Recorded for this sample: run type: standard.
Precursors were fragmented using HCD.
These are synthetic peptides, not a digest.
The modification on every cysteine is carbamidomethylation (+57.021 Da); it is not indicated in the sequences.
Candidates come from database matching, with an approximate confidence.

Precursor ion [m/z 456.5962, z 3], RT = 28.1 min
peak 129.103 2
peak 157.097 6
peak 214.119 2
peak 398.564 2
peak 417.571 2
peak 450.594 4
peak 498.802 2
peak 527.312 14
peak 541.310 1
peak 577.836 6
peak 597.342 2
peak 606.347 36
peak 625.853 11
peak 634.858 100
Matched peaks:
498.802: y(9) 2+
527.312: y(10) 2+ +G
577.836: y(11) 2+ +T
606.347: y(12) 2+ +G
634.858: y(13) 2+ +G
157.097: b(2) +VG
214.119: b(3) +G
597.342: b(13) 2+
625.853: y(13)-H2O 2+
129.103: a(2)
450.594: precursor-H2O 3+
Top hit: VGGTGGAVRELVPR (high, 90%)
Elemental formula: C58H102N20O18; Matched intensity: 97%; Measured neutral mass: 1366.767 Da